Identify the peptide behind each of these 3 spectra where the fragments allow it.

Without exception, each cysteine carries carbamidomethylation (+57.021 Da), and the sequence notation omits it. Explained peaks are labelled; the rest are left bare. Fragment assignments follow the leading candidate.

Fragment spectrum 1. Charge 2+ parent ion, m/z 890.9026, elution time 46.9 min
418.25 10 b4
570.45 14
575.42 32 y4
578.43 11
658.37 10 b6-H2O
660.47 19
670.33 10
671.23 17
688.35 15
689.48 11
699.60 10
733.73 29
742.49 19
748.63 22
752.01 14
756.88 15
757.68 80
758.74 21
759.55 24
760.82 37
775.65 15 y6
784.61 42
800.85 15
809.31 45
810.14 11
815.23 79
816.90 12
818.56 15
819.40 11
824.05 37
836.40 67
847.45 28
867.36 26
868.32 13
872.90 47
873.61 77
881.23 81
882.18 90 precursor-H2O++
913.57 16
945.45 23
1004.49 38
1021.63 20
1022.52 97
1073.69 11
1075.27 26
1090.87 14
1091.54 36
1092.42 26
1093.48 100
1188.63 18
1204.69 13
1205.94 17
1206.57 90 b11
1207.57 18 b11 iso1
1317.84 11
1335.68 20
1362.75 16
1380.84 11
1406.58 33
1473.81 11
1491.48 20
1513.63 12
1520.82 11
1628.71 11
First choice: RSSSEESENAEKWNK (75%); else something unlisted (25%)

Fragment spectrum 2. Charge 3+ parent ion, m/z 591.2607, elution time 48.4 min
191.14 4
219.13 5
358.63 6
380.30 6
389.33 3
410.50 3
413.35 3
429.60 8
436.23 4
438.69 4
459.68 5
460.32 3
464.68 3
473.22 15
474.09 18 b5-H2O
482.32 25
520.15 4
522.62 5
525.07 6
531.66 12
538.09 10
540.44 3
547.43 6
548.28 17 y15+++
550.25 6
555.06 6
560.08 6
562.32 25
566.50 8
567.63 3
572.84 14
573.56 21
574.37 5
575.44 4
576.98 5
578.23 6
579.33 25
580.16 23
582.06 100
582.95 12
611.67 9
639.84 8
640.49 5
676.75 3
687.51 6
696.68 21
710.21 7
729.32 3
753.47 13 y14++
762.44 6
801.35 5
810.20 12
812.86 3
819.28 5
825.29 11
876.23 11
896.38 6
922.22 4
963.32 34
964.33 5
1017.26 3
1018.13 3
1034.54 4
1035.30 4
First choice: EHAGPHSSVSAEEFCK (90%)

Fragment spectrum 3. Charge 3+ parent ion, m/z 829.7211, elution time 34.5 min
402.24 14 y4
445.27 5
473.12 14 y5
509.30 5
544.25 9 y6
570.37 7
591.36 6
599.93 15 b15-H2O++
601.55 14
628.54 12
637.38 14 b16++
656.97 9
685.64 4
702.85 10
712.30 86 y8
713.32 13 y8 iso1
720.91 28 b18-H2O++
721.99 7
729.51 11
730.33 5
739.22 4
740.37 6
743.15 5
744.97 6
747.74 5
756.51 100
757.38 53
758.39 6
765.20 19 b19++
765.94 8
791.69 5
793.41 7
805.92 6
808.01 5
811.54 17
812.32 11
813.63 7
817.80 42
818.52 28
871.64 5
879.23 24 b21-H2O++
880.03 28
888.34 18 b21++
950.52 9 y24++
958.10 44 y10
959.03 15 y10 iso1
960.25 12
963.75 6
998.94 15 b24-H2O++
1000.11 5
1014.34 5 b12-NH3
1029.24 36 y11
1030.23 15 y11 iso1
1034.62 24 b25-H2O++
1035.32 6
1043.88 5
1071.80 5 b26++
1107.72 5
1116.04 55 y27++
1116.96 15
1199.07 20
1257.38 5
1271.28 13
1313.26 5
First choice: QQPPHGGGTGGGGGAGGQAMDPAAAGPTK (90%)

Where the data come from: The sample under study is from Mus musculus. Protein digestion was performed with trypsin. MS/MS acquired on LTQ Orbitrap. Fragment m/z values are accurate only to about 0.5.